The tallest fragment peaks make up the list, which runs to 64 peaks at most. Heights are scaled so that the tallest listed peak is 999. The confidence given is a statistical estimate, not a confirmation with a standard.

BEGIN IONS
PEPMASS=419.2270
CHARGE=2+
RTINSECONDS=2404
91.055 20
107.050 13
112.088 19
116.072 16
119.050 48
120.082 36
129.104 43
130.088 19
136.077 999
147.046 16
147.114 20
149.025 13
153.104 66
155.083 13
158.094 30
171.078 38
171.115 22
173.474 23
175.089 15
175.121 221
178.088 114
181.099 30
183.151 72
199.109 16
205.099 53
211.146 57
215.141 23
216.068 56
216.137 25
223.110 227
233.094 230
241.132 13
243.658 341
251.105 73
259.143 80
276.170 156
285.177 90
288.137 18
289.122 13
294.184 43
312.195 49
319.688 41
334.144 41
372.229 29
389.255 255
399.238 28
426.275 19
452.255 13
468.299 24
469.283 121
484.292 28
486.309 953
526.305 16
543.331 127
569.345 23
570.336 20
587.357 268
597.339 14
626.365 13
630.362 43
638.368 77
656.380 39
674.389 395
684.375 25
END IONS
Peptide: YSTPLTR
How sure: 99%
Calculated monoisotopic mass: 836.4392 Da | Bond coverage: 6 of 6 | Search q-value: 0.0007 | Neutral mass: 836.439 Da | Order taken from the database: none
Interpreted peaks:
136.077 → Y immonium
486.309 → y4
674.389 → y6
243.658 → y4^2
587.357 → y5
389.255 → y3
233.094 → b2-H2O
223.110 → a2
175.121 → y1
276.170 → y2
469.283 → y4-NH3
285.177 → y5-H2O^2
259.143 → y2-NH3
251.105 → b2
183.151 → internal PL-CO
211.146 → internal PL
312.195 → internal TPL
294.184 → y5^2
334.144 → b3-H2O
656.380 → y6-H2O
181.099 → internal TP-H2O
158.094 → y1-NH3
372.229 → y3-NH3
468.299 → y4-H2O
215.141 → internal LT
569.345 → y5-H2O
171.115 → internal TP-CO
570.336 → y5-NH3
112.088 → R-NH3 immonium
199.109 → internal TP

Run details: The specimen is from Sus scrofa. Sample conditions: material: small intestinal submucosa; treatment: decellularized (commercial). Enzymatic digestion was performed using trypsin. The mass spectrometer was Orbitrap Fusion.